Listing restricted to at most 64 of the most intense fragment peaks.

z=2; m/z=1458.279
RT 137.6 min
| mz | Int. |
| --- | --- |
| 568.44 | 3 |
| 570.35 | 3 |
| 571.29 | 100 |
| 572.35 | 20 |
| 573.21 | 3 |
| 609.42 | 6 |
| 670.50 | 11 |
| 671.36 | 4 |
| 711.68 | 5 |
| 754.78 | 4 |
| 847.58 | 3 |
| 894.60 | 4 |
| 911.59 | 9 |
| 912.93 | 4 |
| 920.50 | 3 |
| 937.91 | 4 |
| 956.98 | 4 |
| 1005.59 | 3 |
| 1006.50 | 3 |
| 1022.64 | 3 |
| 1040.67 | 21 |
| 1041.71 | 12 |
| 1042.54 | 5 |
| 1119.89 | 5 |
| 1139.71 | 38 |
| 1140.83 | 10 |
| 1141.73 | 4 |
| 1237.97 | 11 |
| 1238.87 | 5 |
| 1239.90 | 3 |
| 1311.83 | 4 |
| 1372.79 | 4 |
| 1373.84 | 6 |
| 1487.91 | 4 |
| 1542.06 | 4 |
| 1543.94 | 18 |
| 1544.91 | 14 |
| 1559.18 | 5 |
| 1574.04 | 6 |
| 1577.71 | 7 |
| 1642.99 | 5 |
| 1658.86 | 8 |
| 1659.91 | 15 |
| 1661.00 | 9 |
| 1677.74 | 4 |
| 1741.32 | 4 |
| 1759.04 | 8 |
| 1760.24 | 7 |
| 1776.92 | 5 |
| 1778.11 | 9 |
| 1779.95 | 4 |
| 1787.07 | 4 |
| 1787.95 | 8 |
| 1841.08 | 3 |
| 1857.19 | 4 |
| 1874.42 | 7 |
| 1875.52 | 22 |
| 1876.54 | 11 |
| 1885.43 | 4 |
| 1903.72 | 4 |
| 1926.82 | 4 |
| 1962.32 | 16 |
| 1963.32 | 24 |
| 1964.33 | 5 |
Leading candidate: LSLEGIGATLSSQDGFTVVEQLVPGGAAAK
Probability correct: 90%
Modifications: none; Explained intensity: 54%; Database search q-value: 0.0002; Neutral mass: 2914.543 Da; Order taken from the database: L1-S12, G15-V18, Q21-V23, P24-K30
Assigned peaks: [(571.29, "y7"), (572.35, "y7 M+1"), (670.50, "y8 or b7"), (894.60, "y10-NH3"), (911.59, "y10"), (1022.64, "y11-H2O"), (1040.67, "y11"), (1041.71, "y11 M+1"), (1139.71, "y12"), (1140.83, "y12 M+1"), (1372.79, "b14"), (1543.94, "y16"), (1544.91, "y16 M+1"), (1658.86, "y17"), (1659.91, "b17-H2O"), (1661.00, "b17-H2O M+1"), (1759.04, "b18-H2O"), (1776.92, "b18"), (1787.07, "y18")]

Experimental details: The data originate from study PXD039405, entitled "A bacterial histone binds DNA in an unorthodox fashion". Sample details: organism: Bdellovibrio bacteriovorus; material: cells; extract: sucrose gradient top fraction (soluble cytosolic proteins); method: LTQ Orbitrap Velos, CID, 120 min stepped gradient. The digest was prepared with trypsin. Which fragmentation method? CID. The fragment scans are low resolution (about ±0.5 m/z).